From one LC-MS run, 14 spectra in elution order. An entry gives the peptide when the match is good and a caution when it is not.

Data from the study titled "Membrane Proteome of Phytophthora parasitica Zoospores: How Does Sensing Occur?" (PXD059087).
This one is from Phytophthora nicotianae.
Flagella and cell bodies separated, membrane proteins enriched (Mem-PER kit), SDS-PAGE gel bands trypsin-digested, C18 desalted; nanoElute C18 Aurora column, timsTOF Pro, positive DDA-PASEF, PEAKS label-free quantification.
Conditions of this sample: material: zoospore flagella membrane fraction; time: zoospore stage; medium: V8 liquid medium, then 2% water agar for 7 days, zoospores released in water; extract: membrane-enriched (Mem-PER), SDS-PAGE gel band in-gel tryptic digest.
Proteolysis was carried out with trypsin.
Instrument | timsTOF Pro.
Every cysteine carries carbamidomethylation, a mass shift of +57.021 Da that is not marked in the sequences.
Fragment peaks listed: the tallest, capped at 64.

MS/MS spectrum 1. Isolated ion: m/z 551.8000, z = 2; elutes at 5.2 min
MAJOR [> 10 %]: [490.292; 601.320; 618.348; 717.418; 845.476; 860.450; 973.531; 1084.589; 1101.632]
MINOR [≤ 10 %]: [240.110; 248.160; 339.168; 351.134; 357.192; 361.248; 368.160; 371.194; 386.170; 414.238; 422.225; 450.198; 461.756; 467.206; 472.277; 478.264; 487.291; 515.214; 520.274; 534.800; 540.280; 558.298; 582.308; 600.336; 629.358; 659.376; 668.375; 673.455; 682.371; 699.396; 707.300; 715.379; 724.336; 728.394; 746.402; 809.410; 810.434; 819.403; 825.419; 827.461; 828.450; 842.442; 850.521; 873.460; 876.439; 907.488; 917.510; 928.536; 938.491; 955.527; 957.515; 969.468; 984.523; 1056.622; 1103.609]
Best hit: EQQVQELTK, probable, 90%
Mass error: +17.1 ppm | Residues the ladder does not order: T8-K9
Explained peaks: y2 at 248.160, y3 at 361.248, b3-H2O at 368.160, internal QEL at 371.194, b3 at 386.170, y7-H2O²⁺ at 414.238, y4-H2O at 472.277, y8-H2O²⁺ at 478.264, y4 at 490.292, y5-H2O at 600.336, y5-NH3 at 601.320, y5 at 618.348, y6-H2O at 699.396, y6 at 717.418, b6-H2O at 724.336, y7-H2O at 827.461, y7-NH3 at 828.450, y7 at 845.476, y8-H2O at 955.527, y8 at 973.531

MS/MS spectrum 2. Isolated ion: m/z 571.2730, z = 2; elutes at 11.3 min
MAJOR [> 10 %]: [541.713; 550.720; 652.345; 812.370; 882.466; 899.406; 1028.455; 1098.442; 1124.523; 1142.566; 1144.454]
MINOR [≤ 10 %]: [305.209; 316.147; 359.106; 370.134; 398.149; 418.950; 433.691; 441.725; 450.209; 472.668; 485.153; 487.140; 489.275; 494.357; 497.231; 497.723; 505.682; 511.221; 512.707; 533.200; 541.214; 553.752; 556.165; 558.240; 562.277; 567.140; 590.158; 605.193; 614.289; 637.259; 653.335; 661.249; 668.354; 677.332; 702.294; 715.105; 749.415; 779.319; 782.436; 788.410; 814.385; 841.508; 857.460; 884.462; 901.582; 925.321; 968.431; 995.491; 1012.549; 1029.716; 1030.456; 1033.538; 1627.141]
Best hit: LESCYTNVR, probable, 85%
Mass error: +7.1 ppm | Residues the ladder does not order: T6-R9
Explained peaks: y7²⁺ at 450.209, y4 at 489.275, y5 at 652.345, y6 at 812.370, y7 at 899.406, y8 at 1028.455

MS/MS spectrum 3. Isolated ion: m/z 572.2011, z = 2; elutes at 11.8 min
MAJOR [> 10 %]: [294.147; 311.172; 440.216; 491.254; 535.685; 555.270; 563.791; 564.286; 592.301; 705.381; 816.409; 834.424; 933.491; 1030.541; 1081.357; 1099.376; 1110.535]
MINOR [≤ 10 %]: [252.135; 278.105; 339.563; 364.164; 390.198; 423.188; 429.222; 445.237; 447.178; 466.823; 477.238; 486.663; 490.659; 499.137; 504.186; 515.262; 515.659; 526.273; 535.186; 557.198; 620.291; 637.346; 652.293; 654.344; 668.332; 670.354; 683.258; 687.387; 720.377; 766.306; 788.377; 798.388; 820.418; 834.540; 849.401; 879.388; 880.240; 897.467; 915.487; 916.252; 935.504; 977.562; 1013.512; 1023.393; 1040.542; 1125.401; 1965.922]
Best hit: none found
Some peaks fit a peptide that may have been co-isolated: NPVELTTENK/2 at m/z 572.80, with b3 at 311.172, y3 at 390.198, b4 at 440.216, b6 at 654.344, y6 at 705.381, y7 at 834.424, y8 at 933.491, y9 at 1030.541

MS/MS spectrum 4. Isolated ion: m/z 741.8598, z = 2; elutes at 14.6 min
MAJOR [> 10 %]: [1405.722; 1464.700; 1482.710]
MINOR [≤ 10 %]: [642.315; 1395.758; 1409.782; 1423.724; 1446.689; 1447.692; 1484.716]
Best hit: unidentified

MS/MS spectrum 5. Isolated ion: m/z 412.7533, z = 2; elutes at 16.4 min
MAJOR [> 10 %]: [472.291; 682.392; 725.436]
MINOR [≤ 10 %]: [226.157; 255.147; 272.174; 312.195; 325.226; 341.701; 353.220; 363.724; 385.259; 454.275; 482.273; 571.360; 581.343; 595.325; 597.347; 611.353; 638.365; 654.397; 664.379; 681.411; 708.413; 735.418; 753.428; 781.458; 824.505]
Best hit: [Gln->pyro-Glu]-QIKSIPR, unlikely, 35%
Explained peaks: y2-NH3 at 255.147, y2 at 272.174, a3 at 325.226, b3 at 353.220, y3 at 385.259, y4-H2O at 454.275, y4 at 472.291

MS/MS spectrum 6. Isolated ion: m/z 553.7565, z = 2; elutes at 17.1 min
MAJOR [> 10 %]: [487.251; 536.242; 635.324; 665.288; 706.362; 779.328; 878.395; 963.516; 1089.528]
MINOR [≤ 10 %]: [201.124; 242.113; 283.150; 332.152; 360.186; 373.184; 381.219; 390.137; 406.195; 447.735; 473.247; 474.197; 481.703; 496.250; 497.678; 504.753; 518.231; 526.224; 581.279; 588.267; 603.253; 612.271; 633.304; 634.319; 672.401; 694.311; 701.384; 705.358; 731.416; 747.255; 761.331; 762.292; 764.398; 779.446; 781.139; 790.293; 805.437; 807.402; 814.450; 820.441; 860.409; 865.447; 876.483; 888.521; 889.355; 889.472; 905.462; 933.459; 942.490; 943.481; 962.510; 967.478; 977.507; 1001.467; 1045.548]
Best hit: DLVNEEMEK, probable, 95%
Mass error: +2.1 ppm | Residues the ladder does not order: E6-K9
Explained peaks: a2 at 201.124, internal EEM at 390.137, y8²⁺ at 496.250, y4-H2O at 518.231, y4 at 536.242, y5 at 665.288, y6-H2O at 761.331, y6-NH3 at 762.292, y6 at 779.328, y7 at 878.395

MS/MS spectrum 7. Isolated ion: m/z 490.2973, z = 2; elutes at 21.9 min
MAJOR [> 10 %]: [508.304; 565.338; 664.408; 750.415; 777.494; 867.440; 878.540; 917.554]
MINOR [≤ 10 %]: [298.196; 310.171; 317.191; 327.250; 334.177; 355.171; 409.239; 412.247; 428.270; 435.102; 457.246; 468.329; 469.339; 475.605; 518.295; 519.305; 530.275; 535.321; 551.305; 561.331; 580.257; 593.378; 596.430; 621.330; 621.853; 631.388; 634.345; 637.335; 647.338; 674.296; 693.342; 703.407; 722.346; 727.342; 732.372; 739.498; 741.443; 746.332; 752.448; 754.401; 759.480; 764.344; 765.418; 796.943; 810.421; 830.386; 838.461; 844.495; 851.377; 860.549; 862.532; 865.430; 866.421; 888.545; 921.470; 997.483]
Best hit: unknown

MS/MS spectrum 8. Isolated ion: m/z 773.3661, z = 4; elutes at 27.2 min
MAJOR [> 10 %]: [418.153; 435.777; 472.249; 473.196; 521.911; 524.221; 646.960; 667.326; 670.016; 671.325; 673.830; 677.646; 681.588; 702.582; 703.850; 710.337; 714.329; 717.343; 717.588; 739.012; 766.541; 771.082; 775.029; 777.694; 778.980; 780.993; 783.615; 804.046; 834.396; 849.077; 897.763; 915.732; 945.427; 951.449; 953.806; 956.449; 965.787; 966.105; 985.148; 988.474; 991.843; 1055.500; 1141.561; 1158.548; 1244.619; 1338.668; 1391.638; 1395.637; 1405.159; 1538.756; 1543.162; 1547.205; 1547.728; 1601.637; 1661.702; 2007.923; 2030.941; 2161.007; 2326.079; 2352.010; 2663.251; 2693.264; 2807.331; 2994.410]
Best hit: none found

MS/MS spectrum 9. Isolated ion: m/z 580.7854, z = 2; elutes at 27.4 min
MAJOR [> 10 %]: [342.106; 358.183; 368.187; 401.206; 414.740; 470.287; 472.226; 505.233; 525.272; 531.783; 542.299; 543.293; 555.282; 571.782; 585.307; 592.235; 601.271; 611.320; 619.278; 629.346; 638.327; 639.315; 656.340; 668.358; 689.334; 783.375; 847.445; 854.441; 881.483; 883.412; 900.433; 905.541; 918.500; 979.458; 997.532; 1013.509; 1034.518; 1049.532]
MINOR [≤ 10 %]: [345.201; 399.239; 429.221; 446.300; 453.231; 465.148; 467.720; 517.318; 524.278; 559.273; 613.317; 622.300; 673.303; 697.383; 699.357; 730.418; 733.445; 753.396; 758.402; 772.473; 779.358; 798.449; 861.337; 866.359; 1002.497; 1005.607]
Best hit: no reliable match

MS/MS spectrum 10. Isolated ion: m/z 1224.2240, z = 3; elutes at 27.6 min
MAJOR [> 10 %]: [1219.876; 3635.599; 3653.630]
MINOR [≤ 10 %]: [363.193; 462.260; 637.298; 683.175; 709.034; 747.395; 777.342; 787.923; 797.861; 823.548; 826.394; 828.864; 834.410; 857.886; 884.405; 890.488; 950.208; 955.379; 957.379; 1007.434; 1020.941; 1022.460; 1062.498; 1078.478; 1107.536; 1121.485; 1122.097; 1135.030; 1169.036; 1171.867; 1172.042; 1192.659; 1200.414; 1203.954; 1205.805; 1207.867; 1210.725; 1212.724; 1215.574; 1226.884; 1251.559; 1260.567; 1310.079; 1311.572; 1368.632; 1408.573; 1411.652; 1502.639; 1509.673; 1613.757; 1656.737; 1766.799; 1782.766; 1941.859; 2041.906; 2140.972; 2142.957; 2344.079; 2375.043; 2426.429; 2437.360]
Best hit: no peptide assigned

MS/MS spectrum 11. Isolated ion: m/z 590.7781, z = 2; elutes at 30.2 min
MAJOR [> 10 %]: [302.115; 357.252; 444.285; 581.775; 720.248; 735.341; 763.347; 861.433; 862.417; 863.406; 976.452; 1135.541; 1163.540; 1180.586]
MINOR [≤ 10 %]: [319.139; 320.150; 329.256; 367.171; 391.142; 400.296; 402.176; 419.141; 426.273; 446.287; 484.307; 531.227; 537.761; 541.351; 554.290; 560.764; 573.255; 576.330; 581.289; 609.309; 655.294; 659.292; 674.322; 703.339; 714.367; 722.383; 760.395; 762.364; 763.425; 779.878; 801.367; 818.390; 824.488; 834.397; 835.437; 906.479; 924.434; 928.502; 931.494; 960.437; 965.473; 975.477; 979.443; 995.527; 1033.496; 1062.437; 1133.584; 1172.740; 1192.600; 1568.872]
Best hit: no reliable match

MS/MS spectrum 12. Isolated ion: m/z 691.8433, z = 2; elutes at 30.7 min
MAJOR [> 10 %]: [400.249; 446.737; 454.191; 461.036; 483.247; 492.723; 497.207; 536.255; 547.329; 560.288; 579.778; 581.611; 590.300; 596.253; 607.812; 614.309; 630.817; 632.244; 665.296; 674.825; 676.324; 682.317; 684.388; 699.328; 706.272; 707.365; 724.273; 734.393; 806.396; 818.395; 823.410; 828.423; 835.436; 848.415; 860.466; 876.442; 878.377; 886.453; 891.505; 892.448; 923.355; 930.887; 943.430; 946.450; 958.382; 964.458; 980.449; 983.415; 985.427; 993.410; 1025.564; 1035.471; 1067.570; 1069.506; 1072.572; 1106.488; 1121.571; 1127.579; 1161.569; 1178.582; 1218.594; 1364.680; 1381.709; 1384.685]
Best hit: GFTIEQCFPGKV, likely, 65%
Explained peaks: y4 at 400.249, y5 at 547.329, b6 at 676.324, y6 at 707.365, y7-NH3 at 818.395, y8-H2O at 946.450, y8 at 964.458, b8 at 983.415, y10-NH3 at 1161.569, y10 at 1178.582

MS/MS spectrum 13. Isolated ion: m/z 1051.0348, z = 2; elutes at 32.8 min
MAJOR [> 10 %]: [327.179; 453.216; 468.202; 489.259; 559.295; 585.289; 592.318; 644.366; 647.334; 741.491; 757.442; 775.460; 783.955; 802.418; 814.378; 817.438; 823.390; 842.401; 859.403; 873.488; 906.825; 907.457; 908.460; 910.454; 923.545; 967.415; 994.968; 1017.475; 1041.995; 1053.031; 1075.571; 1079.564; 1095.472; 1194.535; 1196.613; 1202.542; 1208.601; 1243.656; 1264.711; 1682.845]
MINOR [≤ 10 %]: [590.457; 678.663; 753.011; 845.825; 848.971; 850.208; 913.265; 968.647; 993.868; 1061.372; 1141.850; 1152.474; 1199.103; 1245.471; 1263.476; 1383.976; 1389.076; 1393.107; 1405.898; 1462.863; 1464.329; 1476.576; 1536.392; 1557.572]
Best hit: unknown

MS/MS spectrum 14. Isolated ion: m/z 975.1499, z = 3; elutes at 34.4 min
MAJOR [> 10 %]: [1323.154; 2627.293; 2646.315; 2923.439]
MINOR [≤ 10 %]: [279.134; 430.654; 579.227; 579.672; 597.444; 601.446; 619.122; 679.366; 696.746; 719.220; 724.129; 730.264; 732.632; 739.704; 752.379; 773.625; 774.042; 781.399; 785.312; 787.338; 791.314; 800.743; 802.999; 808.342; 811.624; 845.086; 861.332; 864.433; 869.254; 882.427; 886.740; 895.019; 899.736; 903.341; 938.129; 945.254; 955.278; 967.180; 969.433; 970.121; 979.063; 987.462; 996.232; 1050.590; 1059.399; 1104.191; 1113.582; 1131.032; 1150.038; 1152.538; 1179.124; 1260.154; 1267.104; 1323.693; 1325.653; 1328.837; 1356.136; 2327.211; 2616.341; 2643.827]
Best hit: not identified